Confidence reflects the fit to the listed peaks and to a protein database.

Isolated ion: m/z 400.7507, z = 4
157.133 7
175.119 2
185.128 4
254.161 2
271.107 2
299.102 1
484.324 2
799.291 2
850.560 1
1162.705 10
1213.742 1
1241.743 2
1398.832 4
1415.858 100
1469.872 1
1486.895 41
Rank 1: IAPRPASGPIRPIVR
Chance of being right: 90%
PTMs: none
Calculated mass: 1598.9733 Da
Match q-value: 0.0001
Protein: Large ribosomal subunit protein eL13 (RPL13, P26373)
Residues: 46-60
Measured neutral mass: 1598.974 Da
What each peak is:
a2 157.133
y1 175.119
b2 185.128
internal PR 254.161
y4 484.324
y7 850.560
y11 1162.705
y13-NH3 1398.832
y13 1415.858
y14-NH3 1469.872
y14 1486.895

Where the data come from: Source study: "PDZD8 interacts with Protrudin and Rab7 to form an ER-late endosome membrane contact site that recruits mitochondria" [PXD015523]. Sample species: Homo sapiens. The study identifies interaction partners of the ER protein PDZD8 and of Protrudin (ZFYVE27) to characterise an ER–late endosome membrane contact site. Endogenous proteins were immunoprecipitated from crosslinked HCT116 cells with anti-PDZD8 or anti-Protrudin antibodies, or without antibody as control, in three biological replicates each, and analysed by label-free mass spectrometry. The sample: strain: HCT116; material: cells; treatment: DSP crosslinking; extract: immunoprecipitation, on-bead tryptic digest. Protein cleavage by trypsin. The instrument was Q Exactive Plus. Peaks come from MaxQuant's processed lists, in which most multiply charged fragments are given as 1+.